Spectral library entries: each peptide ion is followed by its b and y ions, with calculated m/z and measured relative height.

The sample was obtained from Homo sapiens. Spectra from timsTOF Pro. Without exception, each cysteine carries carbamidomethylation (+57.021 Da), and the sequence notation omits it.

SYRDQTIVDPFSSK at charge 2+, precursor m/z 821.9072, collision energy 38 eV
565.298 1000 "y5" | 321.177 788 "y3" | 1078.516 471 "b9" | 680.325 391 "y6" | 993.525 379 "y9" |
751.337 368 "b6" | 234.145 351 "y2" | 522.231 287 "b4" | 779.393 236 "y7" | 1121.584 132 "y10" |
864.421 69 "b7" | 963.489 69 "b8" | 650.289 57 "b5" | 1322.638 57 "b11"

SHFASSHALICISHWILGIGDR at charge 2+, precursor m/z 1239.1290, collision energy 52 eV
347.167 1000 "y3" | 938.448 915 "b9" | 372.167 831 "b3" | 825.364 831 "b8" | 754.327 610 "b7" |
1153.611 593 "y10" | 1051.532 508 "b10" | 617.268 441 "b6" | 1426.726 441 "y12" | 530.236 407 "b5" |
1266.695 407 "y11" | 443.204 373 "b4" | 929.520 373 "y8" | 517.273 339 "y5"

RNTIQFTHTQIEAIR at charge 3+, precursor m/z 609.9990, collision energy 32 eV
670.857 1000 "b11(2+)" | 359.240 895 "y3" | 488.283 895 "y4" | 613.342 850 "b5" | 484.270 819 "y8(2+)" |
601.367 782 "y5" | 431.233 729 "b7(2+)" | 830.473 722 "y7" | 499.762 699 "b8(2+)" | 550.286 631 "b9(2+)" |
614.315 586 "b10(2+)" | 861.458 586 "b7" | 534.793 519 "y9(2+)" | 729.425 466 "y6" | 735.378 444 "b12(2+)" |
415.740 421 "y7(2+)" | 485.283 398 "b4" | 672.357 384 "y11(2+)" | 271.151 376 "b2" | 770.897 376 "b13(2+)" |
288.203 323 "y2" | 760.410 316 "b6" | 372.199 226 "b3" | 967.532 195 "y8" | 1068.580 188 "y9" |
1215.648 105 "y10" | 998.517 83 "b8" | 1343.707 75 "y11"

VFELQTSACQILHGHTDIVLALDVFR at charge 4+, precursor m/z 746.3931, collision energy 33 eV
853.473 1000 "y15(2+)" | 720.404 878 "y6" | 1054.059 780 "y18(2+)" | 649.367 610 "y5" | 932.556 573 "y8" |
247.144 537 "b2" | 910.015 537 "y16(2+)" | 833.488 524 "y7" | 1089.578 524 "y19(2+)" | 728.401 439 "y13(2+)" |
1075.539 366 "b19(2+)" | 1133.094 354 "y20(2+)" | 376.187 293 "b3" | 536.283 146 "y4" | 1132.081 134 "b20(2+)" |
617.329 122 "b5"

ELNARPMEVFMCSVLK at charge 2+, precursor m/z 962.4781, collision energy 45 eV
243.134 1000 "b2" | 446.297 718 "y4" | 584.315 622 "b5" | 260.197 543 "y2" | 359.265 495 "y3" |
812.408 437 "b7" | 1187.588 281 "b10" | 1318.628 281 "b11" | 941.451 223 "b8" | 1340.641 214 "y11" |
1040.519 204 "b9" | 1112.548 204 "y9" | 606.328 194 "y5" | 737.368 107 "y6" | 884.437 107 "y7"

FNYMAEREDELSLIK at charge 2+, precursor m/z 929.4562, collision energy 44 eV
702.440 1000 "y6" | 817.467 670 "y7" | 262.119 659 "b2" | 912.403 593 "b7" | 573.397 472 "y5" |
425.182 428 "b3" | 373.281 352 "y3" | 260.197 319 "y2" | 756.302 319 "b6" | 1485.631 319 "b12" |
460.313 286 "y4" | 1598.716 253 "b13" | 1041.446 242 "b8" | 1156.473 165 "b9" | 556.222 121 "b4" |
1285.515 121 "b10" | 1102.610 110 "y9"

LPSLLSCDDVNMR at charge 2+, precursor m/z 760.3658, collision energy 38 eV
298.176 1000 "b3" | 749.325 961 "y6" | 411.260 885 "b4" | 909.355 846 "y7" | 524.344 539 "b5" |
1001.461 461 "b9" | 420.202 449 "y3" | 1109.471 385 "y9" | 996.387 333 "y8" | 519.271 308 "y4" |
611.376 295 "b6" | 634.298 295 "y5"

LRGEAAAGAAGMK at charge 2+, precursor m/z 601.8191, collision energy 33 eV
335.175 1000 "y3" | 270.192 642 "b2" | 598.331 620 "b6" | 797.426 560 "b9" | 278.153 545 "y2" |
406.212 381 "y4" | 534.270 358 "y6" | 726.389 291 "b8" | 1056.526 276 "b12" | 925.485 269 "b11" |
477.249 246 "y5" | 605.308 239 "y7" | 669.368 202 "b7" | 747.382 202 "y9" | 868.464 149 "b10" |
456.257 97 "b4" | 933.446 90 "y11" | 676.345 82 "y8"

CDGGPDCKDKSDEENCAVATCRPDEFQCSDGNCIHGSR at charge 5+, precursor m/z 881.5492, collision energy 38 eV
487.161 1000 "b5" | 1105.425 976 "b20(2+)" | 1183.987 952 "y20(2+)" | 1054.901 940 "b19(2+)" | 228.619 807 "y4(2+)" |
1019.383 735 "b18(2+)" | 1262.500 723 "y11" | 551.738 711 "y10(2+)" | 450.709 687 "y8(2+)" | 900.410 663 "y8" |
854.315 614 "b15(2+)" | 631.754 542 "y11(2+)" | 319.172 506 "y3" | 569.315 482 "y5" | 668.251 458 "b12(2+)" |
729.346 446 "y6" | 969.849 434 "b17(2+)" | 456.231 374 "y4" | 1015.437 337 "y9" | 732.772 313 "b13(2+)" |
934.330 289 "b16(2+)" | 602.188 277 "b6" | 567.221 265 "b10(2+)" | 1269.039 253 "y22(2+)" | 276.065 169 "b2" |
833.839 133 "y14(2+)" | 1102.469 120 "y10" | 1148.468 120 "y19(2+)"

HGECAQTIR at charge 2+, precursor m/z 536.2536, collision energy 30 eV
934.441 1000 "y8" | 324.130 526 "b3" | 877.420 436 "y7" | 484.161 353 "b4" | 748.377 353 "y6" |
517.309 338 "y4" | 897.388 293 "b8" | 784.304 286 "b7" | 555.198 241 "b5" | 588.346 150 "y5" |
683.257 75 "b6"

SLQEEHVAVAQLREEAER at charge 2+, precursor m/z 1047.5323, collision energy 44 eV
633.284 1000 "y5" | 375.199 650 "y3" | 823.394 575 "b7" | 724.326 513 "b6" | 894.432 375 "b8" |
1370.739 288 "y12" | 1030.528 262 "y8"

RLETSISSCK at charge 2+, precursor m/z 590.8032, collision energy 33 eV
787.431 1000 "b7" | 587.315 798 "b5" | 700.399 585 "b6" | 394.175 542 "y3" | 307.143 500 "y2" |
874.463 458 "b8" | 399.235 383 "b3" | 500.283 372 "b4" | 481.208 287 "y4" | 681.324 117 "y6" |
1034.494 106 "b9"